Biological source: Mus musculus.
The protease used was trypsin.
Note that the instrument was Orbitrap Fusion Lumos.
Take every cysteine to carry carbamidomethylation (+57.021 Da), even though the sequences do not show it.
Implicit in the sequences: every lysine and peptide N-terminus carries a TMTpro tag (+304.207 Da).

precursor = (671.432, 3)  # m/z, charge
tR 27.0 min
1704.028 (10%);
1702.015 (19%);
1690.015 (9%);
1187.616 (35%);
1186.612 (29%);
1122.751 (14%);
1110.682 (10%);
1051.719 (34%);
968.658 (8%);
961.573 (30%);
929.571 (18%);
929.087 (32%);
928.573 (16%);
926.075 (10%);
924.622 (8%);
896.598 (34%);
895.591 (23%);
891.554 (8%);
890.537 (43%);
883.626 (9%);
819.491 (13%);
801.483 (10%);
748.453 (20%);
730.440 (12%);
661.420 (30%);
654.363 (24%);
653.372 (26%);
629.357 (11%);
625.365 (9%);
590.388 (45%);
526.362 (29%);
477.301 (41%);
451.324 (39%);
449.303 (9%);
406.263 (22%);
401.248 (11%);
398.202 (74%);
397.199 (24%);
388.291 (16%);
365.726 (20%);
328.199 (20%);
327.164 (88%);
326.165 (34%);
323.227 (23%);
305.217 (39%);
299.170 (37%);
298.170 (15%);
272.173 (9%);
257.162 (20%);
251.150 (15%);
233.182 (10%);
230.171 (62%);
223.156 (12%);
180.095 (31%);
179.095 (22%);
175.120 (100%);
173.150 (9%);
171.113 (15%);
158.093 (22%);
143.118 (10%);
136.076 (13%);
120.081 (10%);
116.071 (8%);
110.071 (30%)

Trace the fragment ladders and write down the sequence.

Precursor m/z 671.432, charge 3+, neutral mass 2011.274 Da.

Take water plus a proton (19.018) as the start and read the y series from the C-terminus:
y1 451.324: +432.306 = K(+304.21)
y2 883.626: +432.302 = K(+304.21)
y4 1051.719: +168.093 = a gap, perhaps A + P
y5 1122.751: +71.032 = A
Final y -> MH+: 889.53 = residues left unassigned

b ions in order from the N-terminus, measured from a proton (1.007):
b1 406.263: +405.256 = T with the terminal +304.21
b2 477.301: +71.038 = A
b3 590.388: +113.087 = L/I
b4 661.420: +71.032 = A
b5 748.453: +87.033 = S
b6 819.491: +71.038 = A
b7 890.537: +71.046 = A
b8 961.573: +71.036 = A

The steps fix TALASAAA<168.093>KK, where a mass stands for residues that they leave open. L is written for L/I.

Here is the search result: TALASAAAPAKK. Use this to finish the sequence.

168.093: PA, 168.090 by calculation
Calculated mass 2011.261 Da; observed 2011.274 Da.

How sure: 99%
Matched peaks: 451.324 = y1, 883.626 = y2, 1051.719 = y4, 526.362 = y4^2+, 1122.751 = y5, 406.263 = b1, 477.301 = b2, 590.388 = b3, 661.420 = b4, 748.453 = b5, 819.491 = b6, 890.537 = b7, 961.573 = b8, 730.440 = b5-H2O, 801.483 = b6-H2O, 449.303 = a2, 305.217 = cleaved tag